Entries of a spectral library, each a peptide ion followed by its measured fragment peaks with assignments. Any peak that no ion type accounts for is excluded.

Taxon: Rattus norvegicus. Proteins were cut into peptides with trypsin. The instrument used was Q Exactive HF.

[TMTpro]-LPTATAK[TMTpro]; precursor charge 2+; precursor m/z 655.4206
171.113:1 <internal PT-CO>;
199.108:1 <internal PT>;
305.214:26 <tag ion>;
371.193:1 <internal PTAT>;
390.304:38 <a1+>;
418.298:86 <b1+>;
442.229:1 <internal PTATA>;
446.775:2 <y6++>;
451.320:18 <y1+>;
515.350:1 <b2+>;
522.357:13 <y2+>;
616.399:6 <b3+>;
623.405:16 <y3+>;
659.439:2 <a4+>;
676.430:1 <y4-H2O+>;
687.436:7 <b4+>;
694.442:12 <y4+>;
770.472:1 <b5-H2O+>;
788.484:6 <b5+>;
795.489:6 <y5+>;
831.524:1 <a6+>;
841.507:1 <b6-H2O+>;
859.521:5 <b6+>;
874.532:8 <y6-H2O+>;
892.542:100 <y6+>;
1309.833:68 <parent+>
Estimated probability: 0.99

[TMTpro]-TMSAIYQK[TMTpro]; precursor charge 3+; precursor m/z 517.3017
136.076:73 <immonium Y>;
305.214:75 <tag ion>;
406.262:15 <b1+>;
433.309:15 <y1-H2O+>;
451.320:100 <y1+>;
537.300:11 <b2+>;
562.352:28 <y2-NH3+>;
579.379:20 <y2+>;
606.321:19 <b3-H2O+>;
624.335:22 <b3+>;
695.371:16 <b4+>;
742.441:15 <y3+>
Estimated probability: 0.99

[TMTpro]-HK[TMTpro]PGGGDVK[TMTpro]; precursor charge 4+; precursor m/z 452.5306
110.071:30 <immonium H>;
155.082:9 <internal PG>;
212.103:5 <internal PGG>;
221.640:19 <b1++>;
269.125:6 <internal PGGG>;
287.099:3 <internal GGGD>;
292.196:3 <b2+++>;
305.214:44 <tag ion>;
384.152:28 <internal PGGGD>;
414.279:10 <a1+>;
434.294:2 <y1-NH3+>;
442.273:28 <b1+>;
550.388:19 <y2+>;
665.415:5 <y3+>;
722.438:5 <y4+>;
779.459:10 <y5+>;
836.479:22 <y6+>;
846.580:28 <a2+>;
874.575:100 <b2+>;
933.532:19 <y7+>;
1028.649:4 <b4+>;
1085.671:2 <b5+>;
1114.699:3 <a6+>;
1142.692:7 <b6+>;
1257.720:59 <b7+>
Estimated probability: 0.99

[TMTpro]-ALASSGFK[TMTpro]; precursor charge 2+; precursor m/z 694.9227
120.081:3 <immonium F>;
305.214:17 <tag ion>;
348.257:9 <a1+>;
376.252:23 <b1+>;
451.320:24 <y1+>;
461.341:2 <a2+>;
489.336:18 <b2+>;
560.373:15 <b3+>;
598.389:6 <y2+>;
647.404:8 <b4+>;
655.410:10 <y3+>;
716.426:2 <b5-H2O+>;
734.437:7 <b5+>;
742.443:13 <y4+>;
791.459:6 <b6+>;
829.474:18 <y5+>;
900.511:15 <y6+>;
910.532:5 <a7+>;
938.526:9 <b7+>;
1013.596:12 <y7+>;
1388.842:100 <parent+>
Estimated probability: 0.99

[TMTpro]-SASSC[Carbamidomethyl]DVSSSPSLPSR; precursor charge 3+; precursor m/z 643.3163
157.097:4 <internal SP-CO>;
167.081:4 <internal SP-H2O>;
175.119:8 <y1+>;
185.092:7 <internal SP>;
187.108:8 <internal VS>;
276.065:11 <internal C[Carbamidomethyl]D>;
305.214:4 <tag ion>;
342.177:14 <y3-NH3+>;
359.204:23 <y3+>;
363.097:6 <internal SC[Carbamidomethyl]D>;
392.246:8 <b1+>;
463.283:24 <b2+>;
472.288:5 <y4+>;
532.305:15 <b3-H2O+>;
550.315:35 <b3+>;
559.320:11 <y5+>;
609.353:5 <a4+>;
619.337:24 <b4-H2O+>;
637.347:31 <b4+>;
656.372:78 <y6+>;
725.392:4 <y7-H2O+>;
743.404:26 <y7+>;
769.383:5 <a5+>;
779.368:4 <b5-H2O+>;
797.378:11 <b5+>;
812.425:3 <y8-H2O+>;
830.436:40 <y8+>;
894.394:6 <b6-H2O+>;
899.457:7 <y9-H2O+>;
912.404:100 <b6+>;
917.468:81 <y9+>;
1011.473:9 <b7+>;
1016.538:9 <y10+>;
1098.505:7 <b8+>;
1131.563:6 <y11+>
Estimated probability: 0.99

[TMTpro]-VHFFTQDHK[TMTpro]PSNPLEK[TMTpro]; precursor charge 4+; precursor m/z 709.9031
110.071:39 <immonium H>;
120.081:22 <immonium F>;
305.214:51 <tag ion>;
376.288:8 <a1+>;
404.283:37 <b1+>;
451.320:39 <y1+>;
513.347:8 <a2+>;
541.342:65 <b2+>;
570.368:8 <internal HK[TMTpro]>;
580.362:46 <y2+>;
660.415:7 <a3+>;
688.410:45 <b3+>;
693.447:19 <y3+>;
790.499:100 <y4+>;
807.486:11 <a4+>;
835.479:28 <b4+>;
904.542:12 <y5+>;
918.515:21 <b5-H2O+>;
991.574:8 <y6+>;
1064.583:15 <b6+>;
1088.627:81 <y7+>;
1179.612:88 <b7+>;
1288.675:34 <a8+>;
1316.671:47 <b8+>;
1520.928:22 <y8+>;
1657.987:21 <y9+>;
1720.978:33 <a9+>;
1730.956:12 <b9-H2O+>;
1748.972:97 <b9+>;
2002.116:9 <y12+>;
2019.105:8 <a12+>;
2029.081:11 <b12-H2O+>;
2047.099:53 <b12+>;
2144.155:9 <b13+>;
2149.188:8 <y13+>;
2229.238:8 <a14+>;
2257.239:8 <b14+>;
2433.310:12 <y15+>
Estimated probability: 0.99